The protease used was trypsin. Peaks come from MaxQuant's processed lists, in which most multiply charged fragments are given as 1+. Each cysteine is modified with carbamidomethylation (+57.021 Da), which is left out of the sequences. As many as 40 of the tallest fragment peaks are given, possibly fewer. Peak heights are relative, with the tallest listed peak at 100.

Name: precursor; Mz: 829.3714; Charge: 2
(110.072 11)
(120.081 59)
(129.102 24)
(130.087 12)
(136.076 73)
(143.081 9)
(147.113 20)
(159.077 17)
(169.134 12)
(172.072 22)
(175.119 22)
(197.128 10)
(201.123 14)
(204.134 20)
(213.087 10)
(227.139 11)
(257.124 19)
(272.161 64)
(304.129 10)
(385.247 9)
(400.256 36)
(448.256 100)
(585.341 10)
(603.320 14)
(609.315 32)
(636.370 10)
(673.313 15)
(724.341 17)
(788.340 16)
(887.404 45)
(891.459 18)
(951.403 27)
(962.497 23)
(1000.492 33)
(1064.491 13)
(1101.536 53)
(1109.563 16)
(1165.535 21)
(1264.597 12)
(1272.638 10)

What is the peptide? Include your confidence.
GNTGYTLYDFFM[Oxidation]GR
Confidence: 99%

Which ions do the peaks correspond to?
136.08 imm. Y | 120.08 imm. F | 1101.54 y9-CH4SO+ | 887.40 y7-CH4SO+ | 1000.49 y8-CH4SO+ | 609.32 y5-CH4SO+ | 951.40 y7+ | 175.12 y1+ | 172.07 b2+ | 1165.54 y9+ | 724.34 y6-CH4SO+ | 788.34 y6+ | 673.31 y5+ | 1064.49 y8+ | 1264.60 y10-CH4SO+

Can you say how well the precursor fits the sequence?
Error in ppm: +2.4 (calculated m/z 829.3694).

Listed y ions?
y1, y5, y6, y7, y8 and y9.

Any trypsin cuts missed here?
There are none.

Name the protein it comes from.
Lamin B receptor (A0A6B7LZ67, Spodoptera frugiperda), residues 408 to 421; the same sequence is also encoded elsewhere (other genes: 2).